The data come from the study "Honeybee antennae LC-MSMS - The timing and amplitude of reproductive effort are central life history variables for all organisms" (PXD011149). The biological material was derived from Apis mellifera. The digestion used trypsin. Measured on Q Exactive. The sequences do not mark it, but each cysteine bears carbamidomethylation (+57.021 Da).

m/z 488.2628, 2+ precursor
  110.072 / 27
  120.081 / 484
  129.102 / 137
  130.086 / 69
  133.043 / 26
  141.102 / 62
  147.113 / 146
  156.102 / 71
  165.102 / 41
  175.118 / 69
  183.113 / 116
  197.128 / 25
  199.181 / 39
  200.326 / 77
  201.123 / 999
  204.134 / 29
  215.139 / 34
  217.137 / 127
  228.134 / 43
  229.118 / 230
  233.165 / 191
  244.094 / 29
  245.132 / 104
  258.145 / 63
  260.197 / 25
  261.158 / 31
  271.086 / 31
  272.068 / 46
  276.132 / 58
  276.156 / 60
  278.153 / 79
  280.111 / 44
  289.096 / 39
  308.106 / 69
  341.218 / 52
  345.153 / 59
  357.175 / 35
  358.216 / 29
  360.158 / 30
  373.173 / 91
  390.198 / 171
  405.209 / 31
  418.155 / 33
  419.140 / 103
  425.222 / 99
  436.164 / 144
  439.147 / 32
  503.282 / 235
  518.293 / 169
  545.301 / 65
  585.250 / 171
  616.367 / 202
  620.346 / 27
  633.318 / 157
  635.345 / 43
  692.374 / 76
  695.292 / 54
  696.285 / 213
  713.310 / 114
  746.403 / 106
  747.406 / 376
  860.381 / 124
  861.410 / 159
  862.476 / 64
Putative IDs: {"DIMLLNEK": "confident"}
Mods: none
Calculated mass: 974.5107 Da
Bond coverage: 6 of 7
Organism: Apis mellifera
Peak annotations: 201.123 (a2+), 747.406 (y6+), 503.282 (y4+), 229.118 (b2+), 616.367 (y5+), 390.198 (y3+), 147.113 (y1+), 129.102 (y1-H2O+), 373.173 (y3-NH3+), 130.086 (y1-NH3+), 258.145 (y2-H2O+), 276.156 (y2+), 341.218 (int LLN), 357.175 (int LNE), 360.158 (b3+), 358.216 (int IML)
Another precursor seems to contribute: IFQCFMK [z=2] - 261.158 (b2+), 278.153 (y2+), 425.222 (y3+), 585.250 (y4+), 713.310 (y5+), 860.381 (y6+)